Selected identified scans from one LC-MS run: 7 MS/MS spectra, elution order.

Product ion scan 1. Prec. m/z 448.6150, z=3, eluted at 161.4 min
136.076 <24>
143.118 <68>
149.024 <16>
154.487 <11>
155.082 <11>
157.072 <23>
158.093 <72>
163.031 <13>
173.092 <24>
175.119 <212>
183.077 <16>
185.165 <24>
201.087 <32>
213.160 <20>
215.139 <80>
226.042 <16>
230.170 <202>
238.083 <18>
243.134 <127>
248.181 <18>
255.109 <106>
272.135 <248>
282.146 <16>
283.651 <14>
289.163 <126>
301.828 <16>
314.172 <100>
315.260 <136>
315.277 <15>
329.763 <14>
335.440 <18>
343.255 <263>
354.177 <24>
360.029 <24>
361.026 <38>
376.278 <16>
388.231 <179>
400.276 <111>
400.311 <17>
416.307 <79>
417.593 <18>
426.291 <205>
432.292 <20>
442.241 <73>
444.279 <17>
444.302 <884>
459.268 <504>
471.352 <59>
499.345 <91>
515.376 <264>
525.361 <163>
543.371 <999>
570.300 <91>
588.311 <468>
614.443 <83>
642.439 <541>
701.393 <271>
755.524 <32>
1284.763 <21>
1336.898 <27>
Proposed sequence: [TMT6plex]-LTVVLEAVNR with an M+1 precursor
Match confidence: 99%
Other candidates: none
Molecular formula: C57[13C]4H108N15[15N]O17 | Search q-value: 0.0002 | Observed mass: 1342.823 Da (M+1 peak)
Peaks accounted for: 543.371 = b3, 444.302 = b2, 642.439 = b4, 459.268 = y4, 588.311 = y5, 701.393 = y6, 515.376 = a3, 343.255 = b1, 272.135 = y2-NH3, 175.119 = y1, 426.291 = b2-H2O, 230.170 = whole tag, 388.231 = y3, 525.361 = b3-H2O, 315.260 = a1, 243.134 = int LE, 289.163 = y2, 314.172 = int LEA, 570.300 = y5-H2O, 614.443 = a4, 215.139 = int LE-CO, 416.307 = a2, 442.241 = y4-NH3, 158.093 = y1-NH3, 755.524 = b5, 201.087 = int EA, 173.092 = int EA-CO, 185.165 = int VL-CO, 213.160 = int VL, 183.077 = int EA-H2O

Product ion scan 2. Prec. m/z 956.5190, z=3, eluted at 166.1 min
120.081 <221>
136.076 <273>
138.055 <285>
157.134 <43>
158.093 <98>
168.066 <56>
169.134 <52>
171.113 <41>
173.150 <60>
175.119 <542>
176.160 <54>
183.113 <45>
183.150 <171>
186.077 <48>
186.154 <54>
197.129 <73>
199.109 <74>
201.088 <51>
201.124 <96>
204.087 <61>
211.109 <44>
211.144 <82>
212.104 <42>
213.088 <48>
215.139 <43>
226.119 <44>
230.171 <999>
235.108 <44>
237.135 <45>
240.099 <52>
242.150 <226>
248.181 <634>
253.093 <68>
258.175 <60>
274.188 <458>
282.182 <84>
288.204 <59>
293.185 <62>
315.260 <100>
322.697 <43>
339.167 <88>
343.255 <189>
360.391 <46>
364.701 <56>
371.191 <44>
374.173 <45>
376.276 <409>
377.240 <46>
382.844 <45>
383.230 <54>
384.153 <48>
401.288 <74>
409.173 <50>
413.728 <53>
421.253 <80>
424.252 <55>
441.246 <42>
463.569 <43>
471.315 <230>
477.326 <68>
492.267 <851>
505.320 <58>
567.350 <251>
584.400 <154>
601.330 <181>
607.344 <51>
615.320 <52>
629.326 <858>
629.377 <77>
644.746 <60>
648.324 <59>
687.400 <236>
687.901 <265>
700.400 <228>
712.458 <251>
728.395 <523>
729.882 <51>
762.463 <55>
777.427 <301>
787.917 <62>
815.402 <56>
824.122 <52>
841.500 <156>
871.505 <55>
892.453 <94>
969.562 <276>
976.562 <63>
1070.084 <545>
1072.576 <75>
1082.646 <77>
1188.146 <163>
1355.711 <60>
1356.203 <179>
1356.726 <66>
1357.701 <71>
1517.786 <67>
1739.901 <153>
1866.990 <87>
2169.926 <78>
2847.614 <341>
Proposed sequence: [TMT6plex]-FDHVPLATPNGDVLIRDLNFEVR with an M+1 precursor
Match confidence: 90%
Other candidates: none
Molecular formula: C127[13C]4H205N34[15N]O37 | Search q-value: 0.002 | Observed mass: 2866.535 Da (M+1 peak)
Peaks accounted for: 230.171 = whole tag, 629.326 = b3, 492.267 = b2, 1070.084 = y19^2, 175.119 = y1, 728.395 = b4, 274.188 = y2, 777.427 = y6, 687.901 = y11^2 13C, 687.400 = y11^2, 700.400 = a4, 120.081 = F immonium, 601.330 = a3, 1188.146 = y21^2, 1739.901 = y15-NH3, 158.093 = y1-NH3, 892.453 = y7, 282.182 = int PLA, 787.917 = b13-H2O^2, 364.701 = b4^2, 383.230 = int PLAT, 384.153 = int PNGD, 377.240 = b1

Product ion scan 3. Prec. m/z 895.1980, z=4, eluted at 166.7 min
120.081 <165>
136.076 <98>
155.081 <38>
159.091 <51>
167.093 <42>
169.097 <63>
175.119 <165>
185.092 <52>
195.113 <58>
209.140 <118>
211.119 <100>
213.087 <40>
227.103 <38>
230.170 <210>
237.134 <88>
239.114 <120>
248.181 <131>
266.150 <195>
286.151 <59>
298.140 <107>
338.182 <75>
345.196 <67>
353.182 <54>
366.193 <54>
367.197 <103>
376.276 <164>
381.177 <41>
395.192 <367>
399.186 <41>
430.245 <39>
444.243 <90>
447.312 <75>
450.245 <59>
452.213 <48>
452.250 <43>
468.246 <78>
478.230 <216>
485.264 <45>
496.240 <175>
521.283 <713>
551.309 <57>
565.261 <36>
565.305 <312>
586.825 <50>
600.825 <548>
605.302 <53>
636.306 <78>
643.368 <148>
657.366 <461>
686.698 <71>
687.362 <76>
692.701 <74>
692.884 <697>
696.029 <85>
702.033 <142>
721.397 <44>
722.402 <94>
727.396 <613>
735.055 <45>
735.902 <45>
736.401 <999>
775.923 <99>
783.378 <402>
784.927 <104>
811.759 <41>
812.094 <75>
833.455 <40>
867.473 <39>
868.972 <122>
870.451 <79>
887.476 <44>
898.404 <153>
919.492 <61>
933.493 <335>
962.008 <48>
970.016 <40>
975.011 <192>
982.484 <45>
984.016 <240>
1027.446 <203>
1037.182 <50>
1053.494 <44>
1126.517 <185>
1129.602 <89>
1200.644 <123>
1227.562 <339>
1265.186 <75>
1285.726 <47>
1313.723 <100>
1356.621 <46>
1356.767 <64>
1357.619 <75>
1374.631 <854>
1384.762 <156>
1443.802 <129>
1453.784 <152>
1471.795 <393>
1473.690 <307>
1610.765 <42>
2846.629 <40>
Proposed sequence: [TMT6plex]-DAVRSELEAIASPPAETHVFTVEDFDAFQR with an M+1 precursor
Match confidence: 99%
Other candidates: none
Molecular formula: C156[13C]4H243N40[15N]O52 | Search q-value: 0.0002 | Observed mass: 3576.763 Da (M+1 peak)
Peaks accounted for: 736.401 = b12^2, 1374.631 = y11, 521.283 = y4, 692.884 = b11^2, 727.396 = b12-H2O^2, 600.825 = b9^2, 657.366 = b10^2, 783.378 = y6, 1471.795 = b12, 395.192 = int PPAE, 1227.562 = y10, 933.493 = b16^2, 565.305 = b8^2, 1473.690 = y12, 984.016 = b17^2, 230.170 = whole tag, 1027.446 = y8, 266.150 = int PPA, 975.011 = b17-H2O^2, 1126.517 = y9, 496.240 = int PPAET, 175.119 = y1, 120.081 = F immonium, 1384.762 = b11, 898.404 = y7, 1453.784 = b12-H2O, 702.033 = b18^3, 1443.802 = a12, 1200.644 = b9, 868.972 = b15^2, 239.114 = int TH, 209.140 = int HV-CO, 298.140 = int PAE, 784.927 = b13^2, 211.119 = int TH-CO, 1313.723 = b10, 775.923 = b13-H2O^2, 444.243 = b6^2, 1129.602 = b8, 237.134 = int HV, 870.451 = b6-NH3, 636.306 = y5, 338.182 = int THV, 1357.619 = y11-H2O 13C, 345.196 = b1, 1356.767 = a11, 169.097 = int PA, 450.245 = y3, 286.151 = y2-NH3, 195.113 = int PP, 353.182 = int ASPP, 185.092 = int SP, 1285.726 = a10, 1356.621 = y11-H2O, 735.055 = b19^3, 1053.494 = y18^2, 887.476 = b6, 1610.765 = y13, 399.186 = int PAET, 833.455 = b14^2

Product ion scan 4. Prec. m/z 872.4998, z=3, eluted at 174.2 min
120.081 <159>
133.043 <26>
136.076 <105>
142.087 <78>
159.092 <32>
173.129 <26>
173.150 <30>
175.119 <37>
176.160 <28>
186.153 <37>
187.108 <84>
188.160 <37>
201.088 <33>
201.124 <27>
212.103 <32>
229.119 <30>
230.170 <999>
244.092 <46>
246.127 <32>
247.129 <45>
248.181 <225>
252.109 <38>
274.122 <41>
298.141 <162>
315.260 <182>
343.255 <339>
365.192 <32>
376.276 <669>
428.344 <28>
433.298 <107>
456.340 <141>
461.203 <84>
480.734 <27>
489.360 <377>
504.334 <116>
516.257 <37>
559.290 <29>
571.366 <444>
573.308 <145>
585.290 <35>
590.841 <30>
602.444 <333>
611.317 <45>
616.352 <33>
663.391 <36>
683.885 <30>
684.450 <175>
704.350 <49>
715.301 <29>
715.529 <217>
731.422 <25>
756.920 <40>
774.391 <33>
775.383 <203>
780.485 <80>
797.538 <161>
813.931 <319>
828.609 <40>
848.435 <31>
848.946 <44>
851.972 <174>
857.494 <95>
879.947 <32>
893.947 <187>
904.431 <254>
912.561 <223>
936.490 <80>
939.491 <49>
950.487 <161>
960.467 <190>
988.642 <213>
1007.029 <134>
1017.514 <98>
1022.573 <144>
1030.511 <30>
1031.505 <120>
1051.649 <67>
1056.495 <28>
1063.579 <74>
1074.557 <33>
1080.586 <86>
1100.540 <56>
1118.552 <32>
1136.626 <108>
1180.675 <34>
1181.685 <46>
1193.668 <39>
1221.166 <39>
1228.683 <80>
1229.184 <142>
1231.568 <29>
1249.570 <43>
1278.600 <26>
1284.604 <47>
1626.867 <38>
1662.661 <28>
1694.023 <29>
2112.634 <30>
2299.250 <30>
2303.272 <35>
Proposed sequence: [TMT6plex]-IIDLIDREQGEDC[Carbamidomethyl]LLLLK[TMT6plex] with an M+1 precursor
Match confidence: 99%
Other candidates: none
Molecular formula: C110[13C]8H202N26[15N]2O35S | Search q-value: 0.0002 | Observed mass: 2614.478 Da (M+1 peak)
Peaks accounted for: 230.170 = whole tag, 376.276 = y1, 571.366 = b3, 489.360 = y2, 343.255 = b1, 602.444 = y3, 813.931 = b12^2, 912.561 = b6, 715.529 = y4, 988.642 = y6, 893.947 = b13^2, 315.260 = a1, 684.450 = b4, 851.972 = y12^2, 797.538 = b5, 950.487 = b14^2, 1022.573 = y15^2, 456.340 = b2, 1007.029 = b15^2, 1136.626 = y17^2, 1063.579 = b16^2, 1181.685 = b8-NH3 13C, 274.122 = int C[Carbamidomethyl]L, 828.609 = y5, 1626.867 = b12, 663.391 = b9^2, 1180.675 = b8-NH3, 246.127 = int C[Carbamidomethyl]L-CO, 229.119 = int ID, 590.841 = b8-NH3^2, 428.344 = a2, 201.124 = int ID-CO, 133.043 = C(cam) immonium

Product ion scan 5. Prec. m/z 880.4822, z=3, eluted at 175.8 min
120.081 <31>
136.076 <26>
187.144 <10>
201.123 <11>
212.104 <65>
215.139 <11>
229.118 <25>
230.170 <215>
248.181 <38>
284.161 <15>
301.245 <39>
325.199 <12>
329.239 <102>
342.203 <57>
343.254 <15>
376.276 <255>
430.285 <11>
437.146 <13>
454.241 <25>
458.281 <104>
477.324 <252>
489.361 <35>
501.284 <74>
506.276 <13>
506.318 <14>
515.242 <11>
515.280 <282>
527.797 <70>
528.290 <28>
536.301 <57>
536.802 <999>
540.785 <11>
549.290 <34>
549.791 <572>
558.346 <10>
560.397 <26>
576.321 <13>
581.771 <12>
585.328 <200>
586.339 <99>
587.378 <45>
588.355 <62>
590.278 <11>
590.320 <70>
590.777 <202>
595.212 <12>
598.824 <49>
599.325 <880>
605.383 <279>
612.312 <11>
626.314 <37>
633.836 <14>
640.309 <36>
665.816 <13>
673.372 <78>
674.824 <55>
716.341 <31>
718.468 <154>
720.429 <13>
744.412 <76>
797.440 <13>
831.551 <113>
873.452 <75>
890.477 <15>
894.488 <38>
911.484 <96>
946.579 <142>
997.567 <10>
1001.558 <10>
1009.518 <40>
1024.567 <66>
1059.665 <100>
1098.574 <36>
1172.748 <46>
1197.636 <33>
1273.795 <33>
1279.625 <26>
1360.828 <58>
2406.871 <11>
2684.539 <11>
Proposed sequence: [TMT6plex]-VEQSAERC[Trioxidation]VSTLLDLIQTK[TMT6plex]
Match confidence: 90%
Other candidates: none
Molecular formula: C106[13C]8H197N27[15N]2O39S | Observed mass: 2638.425 Da
Peaks accounted for: 515.280 = b7^2, 605.383 = y3, 376.276 = y1, 477.324 = y2, 230.170 = whole tag, 590.777 = b8^2, 718.468 = y4, 946.579 = y6, 831.551 = y5, 458.281 = b2, 329.239 = b1, 1059.665 = y7, 586.339 = b3, 673.372 = b4, 744.412 = b5, 873.452 = b6, 588.355 = y3-NH3, 1360.828 = y10, 342.203 = int LLD, 674.824 = b10-H2O^2, 1172.748 = y8, 587.378 = y3-H2O, 1009.518 = b16-NH3^2, 301.245 = a1, 640.309 = b9^2, 1273.795 = y9, 1279.625 = b9, 229.118 = int LD, 437.146 = int ERC[Trioxidation], 797.440 = y12-NH3^2, 506.276 = b7-H2O^2, 581.771 = b8-H2O^2, 215.139 = int TL, 430.285 = a2, 201.123 = int LD-CO, 187.144 = int TL-CO, 558.346 = a3

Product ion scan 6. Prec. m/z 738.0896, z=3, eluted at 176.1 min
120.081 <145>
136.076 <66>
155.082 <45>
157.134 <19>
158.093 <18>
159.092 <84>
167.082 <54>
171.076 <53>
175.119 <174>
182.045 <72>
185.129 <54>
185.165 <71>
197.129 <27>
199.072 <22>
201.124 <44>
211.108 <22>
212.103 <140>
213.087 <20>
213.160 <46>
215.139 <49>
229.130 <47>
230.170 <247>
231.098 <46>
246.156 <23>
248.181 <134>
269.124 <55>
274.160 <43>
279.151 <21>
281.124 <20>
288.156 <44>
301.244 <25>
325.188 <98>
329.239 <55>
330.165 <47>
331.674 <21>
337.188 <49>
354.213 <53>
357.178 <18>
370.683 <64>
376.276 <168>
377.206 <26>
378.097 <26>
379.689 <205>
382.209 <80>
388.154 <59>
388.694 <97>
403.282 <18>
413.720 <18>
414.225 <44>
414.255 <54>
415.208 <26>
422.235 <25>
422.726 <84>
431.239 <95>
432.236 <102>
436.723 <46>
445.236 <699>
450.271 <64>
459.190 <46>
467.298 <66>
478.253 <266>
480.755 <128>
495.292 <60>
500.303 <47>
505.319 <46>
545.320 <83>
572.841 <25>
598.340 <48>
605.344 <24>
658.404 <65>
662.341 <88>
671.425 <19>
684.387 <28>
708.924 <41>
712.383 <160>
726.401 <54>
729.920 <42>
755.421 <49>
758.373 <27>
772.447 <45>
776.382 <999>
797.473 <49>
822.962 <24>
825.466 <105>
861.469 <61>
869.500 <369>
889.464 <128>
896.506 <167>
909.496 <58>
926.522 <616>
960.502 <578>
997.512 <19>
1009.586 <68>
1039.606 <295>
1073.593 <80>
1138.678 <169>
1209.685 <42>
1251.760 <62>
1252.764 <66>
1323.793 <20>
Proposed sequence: [TMT6plex]-M[Oxidation]TPSNIAIVLGPNLLWAR with an M+1 precursor
Match confidence: 99%
Other candidates: none
Molecular formula: C98[13C]4H168N25[15N]O26S | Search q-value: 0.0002 | Observed mass: 2211.247 Da (M+1 peak)
Peaks accounted for: 776.382 = b5, 926.522 = y8, 960.502 = b7, 869.500 = y7, 1039.606 = y9, 478.253 = b2, 230.170 = whole tag, 175.119 = y1, 1138.678 = y10, 896.506 = b7-CH4SO, 712.383 = b5-CH4SO, 212.103 = int PN, 889.464 = b6, 825.466 = b6-CH4SO, 432.236 = y3, 325.188 = int PNL, 662.341 = b4, 159.092 = W immonium, 545.320 = y4, 1073.593 = b8, 382.209 = int LGPN, 185.165 = int IV-CO, 1009.586 = b8-CH4SO, 1252.764 = y11 13C, 658.404 = y5, 1251.760 = y11, 861.469 = a6, 909.496 = y8-NH3, 269.124 = int GPN, 185.129 = int IA, 414.255 = b2-CH4SO, 755.421 = y6-NH3, 598.340 = b4-CH4SO, 229.130 = y2-NH3, 213.160 = int IV, 772.447 = y6, 155.082 = int GP, 414.225 = y3-H2O, 758.373 = b5-H2O, 377.206 = b1, 415.208 = y3-NH3, 246.156 = y2, 157.134 = int IA-CO, 158.093 = y1-NH3

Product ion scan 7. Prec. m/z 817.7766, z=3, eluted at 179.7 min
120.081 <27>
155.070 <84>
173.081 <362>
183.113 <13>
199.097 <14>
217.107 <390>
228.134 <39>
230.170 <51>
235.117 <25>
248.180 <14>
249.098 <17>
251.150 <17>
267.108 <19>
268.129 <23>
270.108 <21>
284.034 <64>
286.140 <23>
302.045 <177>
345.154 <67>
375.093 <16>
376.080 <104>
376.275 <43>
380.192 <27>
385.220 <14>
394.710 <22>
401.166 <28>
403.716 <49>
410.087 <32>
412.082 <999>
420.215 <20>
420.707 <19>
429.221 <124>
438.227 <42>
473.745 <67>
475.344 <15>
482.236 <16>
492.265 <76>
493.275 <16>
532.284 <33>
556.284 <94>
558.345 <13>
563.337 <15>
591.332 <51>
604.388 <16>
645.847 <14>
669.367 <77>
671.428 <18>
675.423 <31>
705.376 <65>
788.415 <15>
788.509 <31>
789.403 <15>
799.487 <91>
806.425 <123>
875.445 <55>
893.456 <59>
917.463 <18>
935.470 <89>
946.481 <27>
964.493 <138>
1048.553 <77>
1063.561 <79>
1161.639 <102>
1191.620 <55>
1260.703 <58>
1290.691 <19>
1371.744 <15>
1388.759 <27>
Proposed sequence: [TMT6plex]-FDVNTSAVQVLIEHIGNLD[Dehydrated]R
Match confidence: 85%
Other candidates: other (confidence 15%)
Molecular formula: C106[13C]4H176N29[15N]O33 | Observed mass: 2450.308 Da
Peaks accounted for: 964.493 = b7, 806.425 = b5, 1161.639 = y10, 556.284 = y5, 935.470 = y8, 1063.561 = b8, 1048.553 = y9, 669.367 = y6, 492.265 = b2, 705.376 = b4, 893.456 = b6, 1260.703 = y11, 875.445 = b6-H2O, 1191.620 = b9, 591.332 = b3, 230.170 = whole tag, 403.716 = y7^2, 380.192 = int IEH, 1388.759 = y12, 120.081 = F immonium, 946.481 = b7-H2O, 394.710 = y7-H2O^2, 1290.691 = b10, 917.463 = y8-H2O, 482.236 = y4-NH3, 493.275 = int LIEH, 789.403 = b5-NH3, 563.337 = a3, 788.415 = b5-H2O, 1371.744 = y12-NH3, 385.220 = y3

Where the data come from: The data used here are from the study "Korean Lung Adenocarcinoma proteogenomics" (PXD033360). The specimen is from Homo sapiens. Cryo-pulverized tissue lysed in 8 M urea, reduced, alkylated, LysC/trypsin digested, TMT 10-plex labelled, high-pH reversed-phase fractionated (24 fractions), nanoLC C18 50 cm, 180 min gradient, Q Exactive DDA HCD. Sample conditions: material: lung tissue; clinical group: never-smoker lung adenocarcinoma without EGFR or ALK alteration; extract: tryptic peptides, high-pH reversed-phase fraction, global proteome; fraction: 24. The protease used was trypsin. MS/MS on Q Exactive, fragmentation by HCD.